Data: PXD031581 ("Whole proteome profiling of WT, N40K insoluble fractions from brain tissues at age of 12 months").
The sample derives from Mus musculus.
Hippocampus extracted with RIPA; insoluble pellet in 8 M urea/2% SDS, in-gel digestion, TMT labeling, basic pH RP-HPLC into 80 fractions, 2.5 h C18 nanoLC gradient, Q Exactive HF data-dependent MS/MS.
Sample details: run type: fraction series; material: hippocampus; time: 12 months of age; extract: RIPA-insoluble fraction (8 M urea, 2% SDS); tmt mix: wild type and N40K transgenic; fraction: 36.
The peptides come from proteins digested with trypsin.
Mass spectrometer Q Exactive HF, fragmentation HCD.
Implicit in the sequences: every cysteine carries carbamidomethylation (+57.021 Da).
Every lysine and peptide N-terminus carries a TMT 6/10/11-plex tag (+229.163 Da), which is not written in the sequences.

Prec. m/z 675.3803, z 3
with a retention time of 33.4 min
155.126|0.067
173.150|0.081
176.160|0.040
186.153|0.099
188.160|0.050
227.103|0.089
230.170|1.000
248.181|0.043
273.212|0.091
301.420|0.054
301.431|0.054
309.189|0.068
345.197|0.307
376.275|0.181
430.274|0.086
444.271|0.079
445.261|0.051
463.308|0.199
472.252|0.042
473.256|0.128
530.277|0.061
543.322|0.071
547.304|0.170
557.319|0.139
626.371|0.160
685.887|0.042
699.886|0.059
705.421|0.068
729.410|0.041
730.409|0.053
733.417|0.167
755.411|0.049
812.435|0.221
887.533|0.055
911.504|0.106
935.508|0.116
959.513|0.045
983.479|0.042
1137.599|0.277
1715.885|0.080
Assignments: 376.28 y1 +K | 463.31 y2 +S | 626.37 y3 +Y | 755.41 y4 +E | 812.44 y5 +G | 911.50 y6 +V | 1137.60 y8 +PE | 345.20 b1 +D | 473.26 b2 +Q | 530.28 b3 +G | 887.53 b4 +K | 444.27 b4++ | 557.32 b6++ +PE | 699.89 b9++ +VGE | 445.26 a2 | 227.10 PE internal | 230.17 whole tag
Top candidate: DQGKPEVGEYSK
Estimated confidence: firm, 99%
Bond coverage: 10 of 11 | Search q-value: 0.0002 | Neutral mass: 2023.119 Da | Stretches of unproven order: P5-E6